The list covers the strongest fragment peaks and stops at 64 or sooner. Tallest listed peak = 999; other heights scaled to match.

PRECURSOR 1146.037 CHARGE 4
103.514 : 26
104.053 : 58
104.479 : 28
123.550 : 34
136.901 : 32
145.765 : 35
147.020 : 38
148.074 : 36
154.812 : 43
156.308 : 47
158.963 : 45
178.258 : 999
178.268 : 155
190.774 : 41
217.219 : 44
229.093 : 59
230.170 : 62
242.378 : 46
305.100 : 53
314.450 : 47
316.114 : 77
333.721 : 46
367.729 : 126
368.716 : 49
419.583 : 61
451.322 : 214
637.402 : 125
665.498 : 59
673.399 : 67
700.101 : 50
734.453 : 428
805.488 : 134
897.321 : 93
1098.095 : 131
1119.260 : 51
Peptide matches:
1. [+42.0106]-MMNNSNYSDASGLGLVDEADEMPSTEK[+304.2071]DLAEDAPWK[+304.2071], probability 0.60
Annotated peaks: 451.322 = y1, 637.402 = y2, 734.453 = y3, 367.729 = y3²⁺, 805.488 = y4, 1098.095 = y14²⁺, 305.100 = b2, 897.321 = b7, 316.114 = DEA internal, 104.053 = immonium M

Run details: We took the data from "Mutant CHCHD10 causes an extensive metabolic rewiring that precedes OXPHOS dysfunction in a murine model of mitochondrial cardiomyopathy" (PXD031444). The sample was taken from Mus musculus. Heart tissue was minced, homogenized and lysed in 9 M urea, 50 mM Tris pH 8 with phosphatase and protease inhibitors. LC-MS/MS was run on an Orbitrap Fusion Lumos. Conditions of this sample: material: heart. The digesting enzyme was trypsin. Spectra from Orbitrap Fusion Lumos, fragmentation method HCD.